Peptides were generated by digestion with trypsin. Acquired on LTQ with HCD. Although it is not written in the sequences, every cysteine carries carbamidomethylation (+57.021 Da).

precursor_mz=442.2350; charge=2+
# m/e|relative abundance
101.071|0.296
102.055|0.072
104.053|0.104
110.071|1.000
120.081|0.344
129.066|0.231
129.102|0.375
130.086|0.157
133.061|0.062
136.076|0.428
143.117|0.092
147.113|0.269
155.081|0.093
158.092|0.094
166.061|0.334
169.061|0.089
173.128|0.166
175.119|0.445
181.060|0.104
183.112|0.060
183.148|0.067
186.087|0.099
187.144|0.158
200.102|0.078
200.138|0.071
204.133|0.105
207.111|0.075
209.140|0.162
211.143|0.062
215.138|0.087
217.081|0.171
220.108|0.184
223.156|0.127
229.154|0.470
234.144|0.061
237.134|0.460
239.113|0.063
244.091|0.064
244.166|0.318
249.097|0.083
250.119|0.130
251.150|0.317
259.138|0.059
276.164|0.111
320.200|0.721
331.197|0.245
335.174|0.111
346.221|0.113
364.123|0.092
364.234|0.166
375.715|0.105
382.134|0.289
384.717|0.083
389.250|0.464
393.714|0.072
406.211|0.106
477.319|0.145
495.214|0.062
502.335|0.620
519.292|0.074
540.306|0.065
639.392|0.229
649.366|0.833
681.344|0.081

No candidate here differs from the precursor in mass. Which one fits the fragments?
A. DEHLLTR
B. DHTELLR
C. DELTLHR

Answer: A
Tally of matched b and y ions: 9 for A, 2 for B and 4 for C.

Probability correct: 0.99
Fragment matches:
* 175.12 = y1
* 276.16 = y2
* 389.25 = y3
* 502.34 = y4
* 639.39 = y5
* 320.20 = y5++
* 384.72 = y6++
* 382.13 = b3
* 495.21 = b4
* 158.09 = y1-NH3
* 259.14 = y2-NH3
* 375.72 = y6-H2O++
* 364.12 = b3-H2O
* 217.08 = a2
* 364.23 = int. HLL
* 102.06 = imm(E)
* 110.07 = imm(H)